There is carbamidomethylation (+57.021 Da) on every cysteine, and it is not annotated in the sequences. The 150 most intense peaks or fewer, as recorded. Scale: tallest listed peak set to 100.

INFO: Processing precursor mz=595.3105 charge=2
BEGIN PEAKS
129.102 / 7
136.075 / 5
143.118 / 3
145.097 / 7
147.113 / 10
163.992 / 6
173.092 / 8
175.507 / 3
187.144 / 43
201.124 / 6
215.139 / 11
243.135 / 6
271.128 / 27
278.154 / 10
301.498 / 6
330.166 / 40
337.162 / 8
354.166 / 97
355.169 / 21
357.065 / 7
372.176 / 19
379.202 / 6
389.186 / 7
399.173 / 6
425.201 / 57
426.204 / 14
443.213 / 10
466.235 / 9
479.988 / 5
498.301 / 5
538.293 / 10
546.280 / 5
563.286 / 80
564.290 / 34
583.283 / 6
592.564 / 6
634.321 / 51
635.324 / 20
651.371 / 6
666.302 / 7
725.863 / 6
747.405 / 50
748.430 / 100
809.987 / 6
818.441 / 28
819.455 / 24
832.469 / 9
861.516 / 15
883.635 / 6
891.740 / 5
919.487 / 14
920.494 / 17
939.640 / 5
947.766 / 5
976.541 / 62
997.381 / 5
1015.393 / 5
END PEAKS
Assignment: (+27.99)-EITALAPSTMK
Match confidence: high, 85%
Runners-up: none in contention
Chemical formula: C51H88N12O18S | Observed mass: 1188.606 Da | Order not shown by the fragments: E1-I2
Assigned peaks: 129.10 y_1-H2O | 145.10 internal TA-CO | 147.11 y_1 | 173.09 internal TA | 187.14 internal IT-CO | 215.14 internal IT | 243.14 a_2 | 271.13 b_2 | 278.15 y_2 | 354.17 b_3-H2O | 355.17 b_3-H2O iso1 | 372.18 b_3 | 379.20 y_3 | 425.20 b_4-H2O | 426.20 b_4-H2O iso1 | 443.21 b_4 | 466.24 y_4 | 538.29 b_5-H2O | 563.29 y_5 | 564.29 y_5 iso1 | 634.32 y_6 | 635.32 y_6 iso1 | 747.41 y_7 | 818.44 y_8 | 919.49 y_9

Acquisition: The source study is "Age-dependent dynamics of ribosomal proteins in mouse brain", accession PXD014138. The sample was prepared from Mus musculus. Experimental condition: strain: CD-1 IGS. Enzyme: trypsin. Instrument | Orbitrap Fusion.